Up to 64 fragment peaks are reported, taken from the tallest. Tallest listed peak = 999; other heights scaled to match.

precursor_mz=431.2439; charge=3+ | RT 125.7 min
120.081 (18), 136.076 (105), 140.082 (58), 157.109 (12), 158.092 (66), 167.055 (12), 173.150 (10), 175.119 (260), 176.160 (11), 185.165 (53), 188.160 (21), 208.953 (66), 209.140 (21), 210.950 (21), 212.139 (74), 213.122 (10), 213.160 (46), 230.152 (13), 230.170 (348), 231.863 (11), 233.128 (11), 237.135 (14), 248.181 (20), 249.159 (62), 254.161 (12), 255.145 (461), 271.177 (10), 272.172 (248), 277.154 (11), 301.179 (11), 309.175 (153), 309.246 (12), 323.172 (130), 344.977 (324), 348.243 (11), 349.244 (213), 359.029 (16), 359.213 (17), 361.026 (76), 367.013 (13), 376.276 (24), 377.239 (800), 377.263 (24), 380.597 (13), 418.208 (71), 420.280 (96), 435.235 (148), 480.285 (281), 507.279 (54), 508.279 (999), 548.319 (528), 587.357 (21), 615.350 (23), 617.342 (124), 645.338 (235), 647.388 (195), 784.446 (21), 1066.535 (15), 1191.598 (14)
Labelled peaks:
  175.119 y(1) +R
  272.172 y(2) +P
  435.235 y(3) +Y
  548.319 y(4) +L
  647.388 y(5) +V
  784.446 y(6) +H
  377.239 b(1) +[+229.1629]-F
  508.279 b(2) +M
  645.338 b(3) +H
  323.172 b(3)++
  157.109 y(1)-H2O
  158.092 y(1)-NH3
  254.161 y(2)-H2O
  255.145 y(2)-NH3
  418.208 y(3)-NH3
  349.244 a(1)
  480.285 a(2)
  617.342 a(3)
  185.165 VL-CO internal
  209.140 HV-CO internal
  213.160 VL internal
  237.135 HV internal
  249.159 LY-CO internal
  277.154 LY internal
  120.081 Imm-F
  136.076 Imm-Y
  230.170 tag ion
Top hit: [+229.1629]-FMHVLYPR (0.99)
PTMs: a TMT 6/10/11-plex tag on the N-terminus | Formula: C59[13C]4H95N14[15N]O12S | Monoisotopic mass: 1290.7110 Da | Precursor mass error: -0.9 ppm | Cleavages seen: 7 of 7 | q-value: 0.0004 | Protein: Protein YIPF6 (YIPF6, Q96EC8) | Location: 73-80 | Protein's organism: Homo sapiens

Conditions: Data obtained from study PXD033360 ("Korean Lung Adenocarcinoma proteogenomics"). Derived from Homo sapiens. Conditions of this sample: material: lung tissue; clinical group: never-smoker lung adenocarcinoma without EGFR or ALK alteration; extract: tryptic peptides, high-pH reversed-phase fraction, global proteome; fraction: 5. enzyme=trypsin. Spectra from Q Exactive, fragmentation method HCD.